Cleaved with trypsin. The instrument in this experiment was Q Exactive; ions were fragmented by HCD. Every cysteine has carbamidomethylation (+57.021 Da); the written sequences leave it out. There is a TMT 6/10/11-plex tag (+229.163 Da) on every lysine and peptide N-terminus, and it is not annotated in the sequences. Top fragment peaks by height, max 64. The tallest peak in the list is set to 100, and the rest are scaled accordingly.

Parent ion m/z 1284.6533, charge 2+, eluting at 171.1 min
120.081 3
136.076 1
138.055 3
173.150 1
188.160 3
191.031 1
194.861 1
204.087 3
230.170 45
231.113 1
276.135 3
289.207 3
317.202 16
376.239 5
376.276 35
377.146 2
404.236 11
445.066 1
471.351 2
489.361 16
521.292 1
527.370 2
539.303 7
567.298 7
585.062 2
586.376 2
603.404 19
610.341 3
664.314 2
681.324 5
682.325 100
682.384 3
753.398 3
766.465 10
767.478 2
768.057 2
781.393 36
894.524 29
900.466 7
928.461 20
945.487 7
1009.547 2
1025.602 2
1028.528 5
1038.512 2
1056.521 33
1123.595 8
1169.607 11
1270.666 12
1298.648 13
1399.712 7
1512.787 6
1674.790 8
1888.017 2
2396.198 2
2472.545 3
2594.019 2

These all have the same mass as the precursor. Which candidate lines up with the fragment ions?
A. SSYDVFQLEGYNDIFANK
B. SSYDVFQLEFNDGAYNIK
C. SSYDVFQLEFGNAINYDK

Select B (SSYDVFQLEFNDGAYNIK). Matched b and y fragment ions: 13 for A, 20 for B and 14 for C.

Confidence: almost certain, 99%
Fragment matches:
y1: 376.276
y2: 489.361
y3: 603.404
y4: 766.465
y6: 894.524
y7: 1009.547
y8: 1123.595
y9: 1270.666
y10: 1399.712
y11: 1512.787
b1: 317.202
b2: 404.236
b3: 567.298
b4: 682.325
b5: 781.393
b6: 928.461
b7: 1056.521
b8: 1169.607
b9: 1298.648
b12: 1674.790
y2-H2O: 471.351
y3-NH3: 586.376
b4-H2O: 664.314
b7-H2O: 1038.512
a1: 289.207
a2: 376.239
a3: 539.303
a5: 753.398
a6: 900.466
a7: 1028.528
internal FQ: 276.135
internal FND: 377.146
imm. F: 120.081
imm. Y: 136.076
cleaved tag: 230.170